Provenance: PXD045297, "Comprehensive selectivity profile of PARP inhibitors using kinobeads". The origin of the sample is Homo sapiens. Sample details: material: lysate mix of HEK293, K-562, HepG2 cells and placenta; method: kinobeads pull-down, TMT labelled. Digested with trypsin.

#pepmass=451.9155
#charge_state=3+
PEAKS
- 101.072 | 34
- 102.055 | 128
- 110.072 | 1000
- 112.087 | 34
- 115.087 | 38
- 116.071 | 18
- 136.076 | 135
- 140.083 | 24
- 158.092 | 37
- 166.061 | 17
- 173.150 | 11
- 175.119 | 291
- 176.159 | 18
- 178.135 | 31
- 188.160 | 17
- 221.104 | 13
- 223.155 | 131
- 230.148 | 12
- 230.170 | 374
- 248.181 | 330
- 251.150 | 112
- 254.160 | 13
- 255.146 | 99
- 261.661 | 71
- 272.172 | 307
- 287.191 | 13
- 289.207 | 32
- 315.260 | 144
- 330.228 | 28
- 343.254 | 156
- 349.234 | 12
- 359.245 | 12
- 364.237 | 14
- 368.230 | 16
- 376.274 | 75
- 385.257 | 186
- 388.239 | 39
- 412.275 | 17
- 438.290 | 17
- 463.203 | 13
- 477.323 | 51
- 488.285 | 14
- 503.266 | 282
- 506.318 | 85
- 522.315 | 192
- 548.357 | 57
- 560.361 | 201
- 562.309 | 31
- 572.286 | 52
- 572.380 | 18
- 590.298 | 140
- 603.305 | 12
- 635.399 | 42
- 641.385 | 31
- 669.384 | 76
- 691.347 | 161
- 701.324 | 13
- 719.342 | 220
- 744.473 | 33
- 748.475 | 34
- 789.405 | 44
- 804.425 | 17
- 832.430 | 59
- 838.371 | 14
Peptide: [+229.1629]-GTDSELHIPR
Posterior probability: 99%
Competing matches: none in contention
Mods: a TMT 6/10/11-plex tag on the N-terminus
Chemical formula: C55[13C]4H97N16[15N]O19
Theoretical neutral mass: 1352.7251 Da
Share of listed intensity explained: 68%
Cleavages seen: 9 of 9
Peptide ends: one end was not made by the enzyme
Order not shown by the fragments: none
Interpreted peaks:
immonium E: 102.055
immonium H: 110.072
immonium R-17: 112.087
y(1)-17: 158.092
y(1): 175.119
int LH-28: 223.155
cleaved tag: 230.170
int LH: 251.150
y(2)-18: 254.160
y(2)-17: 255.146
y(4)^2+: 261.661
y(2): 272.172
b(1): 287.191
int LHI: 364.237
y(3)-17: 368.230
y(3): 385.257
b(2): 388.239
b(3): 503.266
y(4): 522.315
b(4)-18: 572.286
b(4): 590.298
y(5): 635.399
a(5): 691.347
b(5)-18: 701.324
b(5): 719.342
a(6): 804.425
b(6): 832.430